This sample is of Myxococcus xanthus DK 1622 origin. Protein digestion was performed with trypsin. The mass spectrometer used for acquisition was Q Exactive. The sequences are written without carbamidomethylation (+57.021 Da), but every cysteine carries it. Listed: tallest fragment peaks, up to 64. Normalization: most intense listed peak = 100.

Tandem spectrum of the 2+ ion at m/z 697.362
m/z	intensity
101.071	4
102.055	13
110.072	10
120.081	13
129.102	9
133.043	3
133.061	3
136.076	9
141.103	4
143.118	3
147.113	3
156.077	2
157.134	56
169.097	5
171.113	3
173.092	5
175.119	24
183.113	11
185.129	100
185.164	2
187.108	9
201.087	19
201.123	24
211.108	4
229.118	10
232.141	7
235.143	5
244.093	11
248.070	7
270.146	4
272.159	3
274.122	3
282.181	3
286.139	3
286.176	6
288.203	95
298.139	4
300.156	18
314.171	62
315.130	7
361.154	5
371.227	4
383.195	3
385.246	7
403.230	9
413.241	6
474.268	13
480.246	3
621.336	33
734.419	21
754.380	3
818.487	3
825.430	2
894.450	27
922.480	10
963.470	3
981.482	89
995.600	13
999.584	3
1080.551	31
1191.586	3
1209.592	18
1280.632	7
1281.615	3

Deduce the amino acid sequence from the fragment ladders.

The neutral mass of the precursor (m/z 697.362, 2+) is 1392.709 Da.

y ions read from the C-terminal end; the starting point is water plus a proton (19.018):
y1 175.119: +156.101 = R
y2 288.203: +113.084 = L/I
y3 403.230: +115.027 = D
y4 474.268: +71.038 = A
y5 621.336: +147.068 = F
y6 734.419: +113.083 = L/I
y7 894.450: +160.031 = C(+57.02)
y8 981.482: +87.032 = S
y9 1080.551: +99.069 = V
y10 1209.592: +129.041 = E
y11 1280.632: +71.040 = A
Spacing between the final y ion and MH+: 113.08 = L/I

In the b series, reading runs from the N-terminus and begins at a proton (1.007):
b2 185.129: +184.122 = possibly A + L/I
b3 314.171: +129.042 = E
b4 413.241: +99.070 = V

This spectrum was matched to LAEVSCLFADIR, which has a computed mass of 1392.707 Da. The mass differences alone cannot distinguish L from I.

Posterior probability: 99%
Fragment assignments:
ion	m/z
imm E	102.055
imm F	120.081
imm C(cam)	133.043
a2	157.134
internal-VS-H2O	169.097
internal-AE-CO	173.092
y1	175.119
b2	185.129
internal-VS	187.108
internal-AE	201.087
internal-EV-CO	201.123
internal-EV-H2O	211.108
internal-EV	229.118
internal-SC	248.070
internal-CL	274.122
a3	286.176
y2	288.203
internal-AEV	300.156
b3	314.171
internal-SCL	361.154
a4	385.246
y3	403.230
b4	413.241
y4	474.268
y5	621.336
y6	734.419
y7	894.450
y8-H2O	963.470
y8	981.482
y9	1080.551
y10-H2O	1191.586
y10	1209.592
y11	1280.632